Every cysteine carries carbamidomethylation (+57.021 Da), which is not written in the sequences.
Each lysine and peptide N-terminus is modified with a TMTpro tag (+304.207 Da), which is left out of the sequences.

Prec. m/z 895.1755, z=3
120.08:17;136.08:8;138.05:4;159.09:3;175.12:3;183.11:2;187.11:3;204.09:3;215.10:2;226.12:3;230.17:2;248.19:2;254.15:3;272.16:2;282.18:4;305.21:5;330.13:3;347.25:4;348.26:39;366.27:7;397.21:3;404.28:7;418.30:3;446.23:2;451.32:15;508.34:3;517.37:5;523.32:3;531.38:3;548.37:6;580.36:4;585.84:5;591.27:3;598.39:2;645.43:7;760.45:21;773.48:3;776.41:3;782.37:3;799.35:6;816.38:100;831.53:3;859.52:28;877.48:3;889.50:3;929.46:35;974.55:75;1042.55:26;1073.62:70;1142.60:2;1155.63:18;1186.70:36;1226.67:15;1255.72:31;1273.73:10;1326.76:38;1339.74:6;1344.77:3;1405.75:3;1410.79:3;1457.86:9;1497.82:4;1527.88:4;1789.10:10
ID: VLQDVDVLSALALLLPQGACAGR
Reliability: 99%
Mods: only the fixed ones | Error: -0.6 ppm | Explained intensity: 77% | Cleavages seen: 17 of 22 | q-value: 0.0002 | Organism: Rattus norvegicus | Neutral mass: 2682.505 Da
Interpreted peaks:
120.08:17 = n/a;136.08:8 = n/a;138.05:4 = n/a;159.09:3 = n/a;175.12:3 = y1;183.11:2 = n/a;187.11:3 = int DV-CO;204.09:3 = n/a;215.10:2 = int DV;226.12:3 = int PQ;230.17:2 = n/a;248.19:2 = n/a;254.15:3 = int LSA-H2O;272.16:2 = int LSA;282.18:4 = n/a;305.21:5 = tag ion;330.13:3 = int DVD;347.25:4 = n/a;348.26:39 = n/a;366.27:7 = n/a;397.21:3 = n/a;404.28:7 = b1;418.30:3 = n/a;446.23:2 = n/a;451.32:15 = n/a;508.34:3 = n/a;517.37:5 = b2;523.32:3 = n/a;531.38:3 = n/a;548.37:6 = n/a;580.36:4 = n/a;585.84:5 = n/a;591.27:3 = y6;598.39:2 = n/a;645.43:7 = b3;760.45:21 = b4;773.48:3 = n/a;776.41:3 = n/a;782.37:3 = n/a;799.35:6 = y8-NH3;816.38:100 = y8;831.53:3 = a5;859.52:28 = b5;877.48:3 = n/a;889.50:3 = precursor-NH3 3+;929.46:35 = y9;974.55:75 = b6;1042.55:26 = y10;1073.62:70 = b7;1142.60:2 = n/a;1155.63:18 = y11;1186.70:36 = b8;1226.67:15 = y12;1255.72:31 = b9-H2O;1273.73:10 = b9;1326.76:38 = b10-H2O;1339.74:6 = y13;1344.77:3 = b10;1405.75:3 = n/a;1410.79:3 = y14;1457.86:9 = b11;1497.82:4 = y15;1527.88:4 = n/a;1789.10:10 = n/a

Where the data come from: The sample derives from Rattus norvegicus. Conditions of this sample: material: hippocampus; time: aged (70 weeks old at start); tmt mix: ethanol gavage and water gavage rats; fraction: 24. The sample was digested using trypsin. Instrument of acquisition: Q Exactive HF.